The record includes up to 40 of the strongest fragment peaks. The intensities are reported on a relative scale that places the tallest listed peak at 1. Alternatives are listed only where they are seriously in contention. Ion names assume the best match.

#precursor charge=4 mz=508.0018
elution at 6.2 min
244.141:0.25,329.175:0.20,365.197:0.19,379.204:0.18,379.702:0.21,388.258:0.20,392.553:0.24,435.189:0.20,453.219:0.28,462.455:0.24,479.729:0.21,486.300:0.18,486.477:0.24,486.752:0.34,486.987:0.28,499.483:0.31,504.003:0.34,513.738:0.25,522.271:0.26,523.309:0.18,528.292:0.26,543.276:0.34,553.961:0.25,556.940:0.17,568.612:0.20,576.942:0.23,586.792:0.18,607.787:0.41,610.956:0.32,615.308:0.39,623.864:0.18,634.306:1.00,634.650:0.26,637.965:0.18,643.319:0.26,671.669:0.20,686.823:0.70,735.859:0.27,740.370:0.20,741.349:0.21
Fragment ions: 379.204 = y(6) 2+; 643.319 = y(12) 2+; 686.823 = y(13) 2+; 634.306 = y(18) 3+; 329.175 = b(6) 2+; 740.370 = y(6)-NH3; 543.276 = b(5)-NH3; 513.738 = b(11)-H2O 2+; 741.349 = b(15)-NH3 2+
Plausible peptides:
1. KSRMGPSGGEGVEPERREA	60%

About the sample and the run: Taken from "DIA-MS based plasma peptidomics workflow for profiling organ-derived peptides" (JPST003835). The sample comes from Mus musculus. Undigested sample; no protease applied. The mass spectrometer used for acquisition was timsTOF HT.